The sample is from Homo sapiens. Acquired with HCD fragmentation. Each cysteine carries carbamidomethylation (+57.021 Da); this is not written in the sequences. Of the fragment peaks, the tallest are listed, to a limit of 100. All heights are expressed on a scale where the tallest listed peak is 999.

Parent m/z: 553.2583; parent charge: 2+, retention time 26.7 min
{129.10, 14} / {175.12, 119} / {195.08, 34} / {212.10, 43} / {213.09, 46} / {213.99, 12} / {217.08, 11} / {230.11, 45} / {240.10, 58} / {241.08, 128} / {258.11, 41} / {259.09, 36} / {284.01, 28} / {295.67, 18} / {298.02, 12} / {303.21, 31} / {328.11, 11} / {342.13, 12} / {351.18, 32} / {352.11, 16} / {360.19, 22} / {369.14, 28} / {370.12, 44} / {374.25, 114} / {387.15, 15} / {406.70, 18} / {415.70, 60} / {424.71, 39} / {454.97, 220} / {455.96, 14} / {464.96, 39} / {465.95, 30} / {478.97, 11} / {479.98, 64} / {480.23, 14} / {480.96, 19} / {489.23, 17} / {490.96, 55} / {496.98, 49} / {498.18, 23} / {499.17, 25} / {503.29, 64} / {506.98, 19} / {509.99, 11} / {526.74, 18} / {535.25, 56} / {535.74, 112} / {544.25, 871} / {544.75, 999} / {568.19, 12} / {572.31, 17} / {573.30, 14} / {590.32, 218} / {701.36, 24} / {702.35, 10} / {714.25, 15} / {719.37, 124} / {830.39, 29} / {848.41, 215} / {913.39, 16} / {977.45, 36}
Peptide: QEEESEAKR, 99%
PTMs: none | Precursor mass error: -2.4 ppm | Intensity explained: 78% | Protein match: Pescadillo homolog (PES1, O00541) | Species: Homo sapiens
What each peak is:
175.12,y1+
303.21,y2+
374.25,y3+
503.29,y4+
590.32,y5+
295.67,y5++
719.37,y6+
360.19,y6++
848.41,y7+
424.71,y7++
977.45,y8+
489.23,y8++
258.11,b2+
387.15,b3+
572.31,y5-H2O+
573.30,y5-NH3+
701.36,y6-H2O+
351.18,y6-H2O++
830.39,y7-H2O+
415.70,y7-H2O++
480.23,y8-H2O++
240.10,b2-H2O+
241.08,b2-NH3+
369.14,b3-H2O+
370.12,b3-NH3+
498.18,b4-H2O+
499.17,b4-NH3+
714.25,b6-H2O+
913.39,b8-H2O+
230.11,a2+
544.25,precursor-H2O++
544.75,precursor-NH3++
217.08,int. ES
259.09,int. EE